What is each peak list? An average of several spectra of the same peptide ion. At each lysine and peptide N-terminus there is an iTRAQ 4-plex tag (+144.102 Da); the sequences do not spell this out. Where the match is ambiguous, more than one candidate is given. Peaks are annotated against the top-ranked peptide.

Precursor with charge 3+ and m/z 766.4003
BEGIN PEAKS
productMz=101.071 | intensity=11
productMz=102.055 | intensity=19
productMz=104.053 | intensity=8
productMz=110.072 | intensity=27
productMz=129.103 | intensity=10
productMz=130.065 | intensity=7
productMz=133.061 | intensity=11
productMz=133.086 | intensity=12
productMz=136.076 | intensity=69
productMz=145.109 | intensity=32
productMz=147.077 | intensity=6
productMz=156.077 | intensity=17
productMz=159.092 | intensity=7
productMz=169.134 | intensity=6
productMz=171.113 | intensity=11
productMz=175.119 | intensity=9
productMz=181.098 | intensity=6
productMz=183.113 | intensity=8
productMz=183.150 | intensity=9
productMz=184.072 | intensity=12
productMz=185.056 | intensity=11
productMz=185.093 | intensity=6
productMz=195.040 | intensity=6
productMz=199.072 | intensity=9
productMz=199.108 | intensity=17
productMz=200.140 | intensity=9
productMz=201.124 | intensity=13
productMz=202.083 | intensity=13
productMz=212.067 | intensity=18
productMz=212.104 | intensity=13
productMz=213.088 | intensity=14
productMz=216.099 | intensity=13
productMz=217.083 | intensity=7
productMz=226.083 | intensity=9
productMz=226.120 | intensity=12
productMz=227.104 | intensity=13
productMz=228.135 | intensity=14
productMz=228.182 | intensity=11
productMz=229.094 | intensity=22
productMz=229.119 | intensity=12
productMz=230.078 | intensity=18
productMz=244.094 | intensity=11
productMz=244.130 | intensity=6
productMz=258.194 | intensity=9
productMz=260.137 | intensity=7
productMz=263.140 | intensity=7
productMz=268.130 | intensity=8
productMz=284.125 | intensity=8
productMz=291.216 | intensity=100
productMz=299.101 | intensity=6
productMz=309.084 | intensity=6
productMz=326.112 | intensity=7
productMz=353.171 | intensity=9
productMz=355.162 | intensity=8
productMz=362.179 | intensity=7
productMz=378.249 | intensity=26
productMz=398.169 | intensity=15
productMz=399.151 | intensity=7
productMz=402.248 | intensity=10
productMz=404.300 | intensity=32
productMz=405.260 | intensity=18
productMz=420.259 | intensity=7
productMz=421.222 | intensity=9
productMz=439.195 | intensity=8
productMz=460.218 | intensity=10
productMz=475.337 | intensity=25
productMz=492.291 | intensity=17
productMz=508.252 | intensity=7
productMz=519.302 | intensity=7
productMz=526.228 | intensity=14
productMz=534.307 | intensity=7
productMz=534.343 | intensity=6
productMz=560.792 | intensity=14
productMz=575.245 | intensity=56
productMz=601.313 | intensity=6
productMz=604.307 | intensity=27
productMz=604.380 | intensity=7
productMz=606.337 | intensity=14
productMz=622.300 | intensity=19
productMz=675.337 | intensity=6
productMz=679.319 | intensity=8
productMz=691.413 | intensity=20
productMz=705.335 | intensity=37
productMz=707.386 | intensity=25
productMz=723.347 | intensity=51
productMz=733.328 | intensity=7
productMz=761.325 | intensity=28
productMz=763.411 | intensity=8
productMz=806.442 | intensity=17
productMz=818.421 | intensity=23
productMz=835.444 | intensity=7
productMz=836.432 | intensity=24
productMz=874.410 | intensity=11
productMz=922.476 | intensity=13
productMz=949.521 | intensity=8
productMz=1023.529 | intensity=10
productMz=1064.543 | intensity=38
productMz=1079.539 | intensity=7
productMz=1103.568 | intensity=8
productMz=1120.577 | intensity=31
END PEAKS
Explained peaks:
ion	m/z
y1 +K	291.216
y2 +S	378.249
y3 +N	492.291
y4 +N	606.337
y5 +T	707.386
y6 +Q	835.444
y7 +S	922.476
y8 +T	1023.529
y9 +P	1120.577
y9++	560.792
b2 +FE	421.222
b3 +S	508.252
b4 +N	622.300
b5 +T	723.347
b6 +I	836.432
b7 +L	949.521
b8 +D	1064.543
b5-H2O	705.335
b6-H2O	818.421
imm(Q)	101.071
imm(E)	102.055
whole tag	145.109
Top hit: FESNTILDLPTSQTNNSK, 0.99
Mods: only the fixed ones
Calculated monoisotopic mass: 2296.1790 Da
Explained intensity: 35%
Bond coverage: 16 of 17
Order taken from the database: F1-E2

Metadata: Species of origin: Plasmodium falciparum. Acquired with HCD fragmentation.